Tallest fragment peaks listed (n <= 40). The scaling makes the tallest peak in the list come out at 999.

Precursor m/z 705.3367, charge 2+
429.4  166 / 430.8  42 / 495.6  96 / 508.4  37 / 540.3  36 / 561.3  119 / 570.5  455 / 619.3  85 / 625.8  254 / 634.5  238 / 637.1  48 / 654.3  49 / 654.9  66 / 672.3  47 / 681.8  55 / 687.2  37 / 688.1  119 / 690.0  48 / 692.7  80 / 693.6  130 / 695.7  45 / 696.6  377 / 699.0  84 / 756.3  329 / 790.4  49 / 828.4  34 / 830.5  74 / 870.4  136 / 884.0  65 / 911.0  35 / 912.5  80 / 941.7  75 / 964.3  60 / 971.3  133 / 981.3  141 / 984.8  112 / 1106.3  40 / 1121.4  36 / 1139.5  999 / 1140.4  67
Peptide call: AAQPATNPDDPNAK
Confidence: probable
Molecular formula: C58H92N18O23 | Matched intensity: 65% | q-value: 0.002 | Precursor neutral mass: 1408.659 Da | Stretches of unproven order: P4-A5, P8-D10, P11-K14
Assigned peaks:
429.4 → y4
540.3 → b6
561.3 → y11-H2O²⁺
570.5 → y11²⁺
634.5 → y12²⁺
654.3 → b7
696.6 → p-H2O²⁺
756.3 → y7
870.4 → y8
964.3 → b10-NH3
971.3 → y9
981.3 → b10
1121.4 → y11-H2O
1139.5 → y11
1140.4 → y11 iso1

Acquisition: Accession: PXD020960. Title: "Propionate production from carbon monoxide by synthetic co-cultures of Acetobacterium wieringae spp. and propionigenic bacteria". Species listed for the study: Acetobacterium wieringae and Anaerotignum neopropionicum DSM 3847. The sample was digested using trypsin. Instrument used: LTQ Orbitrap. Fragmentation used: CID. The fragment scans are low resolution (about ±0.5 m/z).